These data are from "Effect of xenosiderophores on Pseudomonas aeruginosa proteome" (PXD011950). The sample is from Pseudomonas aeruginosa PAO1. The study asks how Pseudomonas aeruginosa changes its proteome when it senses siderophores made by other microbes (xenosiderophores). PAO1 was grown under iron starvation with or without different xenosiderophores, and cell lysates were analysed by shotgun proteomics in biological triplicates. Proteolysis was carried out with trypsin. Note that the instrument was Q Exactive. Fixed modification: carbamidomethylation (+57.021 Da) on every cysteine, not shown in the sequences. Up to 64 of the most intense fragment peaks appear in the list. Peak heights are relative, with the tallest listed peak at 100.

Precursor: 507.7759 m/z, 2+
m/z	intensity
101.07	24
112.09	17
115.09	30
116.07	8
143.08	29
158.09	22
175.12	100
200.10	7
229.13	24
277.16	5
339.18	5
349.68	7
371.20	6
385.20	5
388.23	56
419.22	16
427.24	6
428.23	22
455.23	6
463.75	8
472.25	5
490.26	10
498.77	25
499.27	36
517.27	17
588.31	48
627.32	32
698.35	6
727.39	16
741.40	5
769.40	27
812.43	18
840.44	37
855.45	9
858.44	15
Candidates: {"AAQRAEAAAR": 0.99}
Modified residues: none; Chemical formula: C40H71N17O14; Monoisotopic mass: 1013.5366 Da; Precursor mass error: +0.6 ppm; Backbone bonds with an ion: 8 of 9; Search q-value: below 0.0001; Source protein: Pyochelin synthetase PchE (pchE, G3XCV2); Species: Pseudomonas aeruginosa
Peak assignments: 101.07 -> imm(Q) | 112.09 -> imm(R-NH3) | 115.09 -> a(2) | 143.08 -> b(2) | 158.09 -> y(1)-NH3 | 175.12 -> y(1) | 200.10 -> int AQ | 229.13 -> y(2)-NH3 | 349.68 -> b(7)++ | 371.20 -> y(4)-NH3 | 385.20 -> b(8)++ | 388.23 -> y(4) | 427.24 -> b(4) | 428.23 -> y(8)-NH3++ | 463.75 -> y(9)-NH3++ | 472.25 -> y(9)++ | 498.77 -> parent-H2O++ | 499.27 -> parent-NH3++ | 517.27 -> y(5) | 588.31 -> y(6) | 627.32 -> b(6) | 698.35 -> b(7) | 727.39 -> y(7)-NH3 | 741.40 -> a(8) | 769.40 -> b(8) | 812.43 -> a(9) | 840.44 -> b(9) | 855.45 -> y(8)-NH3